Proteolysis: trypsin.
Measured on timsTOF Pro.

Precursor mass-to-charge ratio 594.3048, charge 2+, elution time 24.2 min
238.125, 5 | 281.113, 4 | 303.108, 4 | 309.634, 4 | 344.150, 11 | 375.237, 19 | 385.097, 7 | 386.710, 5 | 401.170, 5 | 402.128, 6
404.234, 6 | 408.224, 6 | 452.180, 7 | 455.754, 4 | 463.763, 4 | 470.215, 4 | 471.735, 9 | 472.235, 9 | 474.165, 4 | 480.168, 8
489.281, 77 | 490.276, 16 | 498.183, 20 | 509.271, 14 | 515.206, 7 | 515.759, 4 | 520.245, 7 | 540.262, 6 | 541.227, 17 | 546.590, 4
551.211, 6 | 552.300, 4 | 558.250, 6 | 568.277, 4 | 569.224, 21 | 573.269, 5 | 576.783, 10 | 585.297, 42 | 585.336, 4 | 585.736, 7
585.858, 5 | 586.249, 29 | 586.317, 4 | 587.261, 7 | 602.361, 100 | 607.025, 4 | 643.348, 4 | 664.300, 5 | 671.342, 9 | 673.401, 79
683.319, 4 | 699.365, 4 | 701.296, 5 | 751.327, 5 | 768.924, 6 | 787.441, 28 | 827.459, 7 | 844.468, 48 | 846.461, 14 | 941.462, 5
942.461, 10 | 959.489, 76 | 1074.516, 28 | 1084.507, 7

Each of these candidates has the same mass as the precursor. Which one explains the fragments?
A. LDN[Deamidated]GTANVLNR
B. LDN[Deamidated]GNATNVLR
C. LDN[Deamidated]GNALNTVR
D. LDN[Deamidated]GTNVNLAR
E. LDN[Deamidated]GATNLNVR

LDN[Deamidated]GNALNTVR, option C. Compare the matched b and y ions: 6 for A, 10 for B, 12 for C, 7 for D and 6 for E.

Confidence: 99%
Marked peaks:
344.150	b3
375.237	y3
401.170	b4
402.128	int DN[Deamidated]GN
471.735	y9-NH3++
472.235	y9-NH3++ isotope
489.281	y4
498.183	b5-NH3
515.206	b5
558.250	a6
569.224	b6-NH3
585.297	p-H2O++
585.336	y5-NH3
586.249	b6
602.361	y5
673.401	y6
787.441	y7
844.468	y8
941.462	y9-H2O
942.461	y9-NH3
959.489	y9
1074.516	y10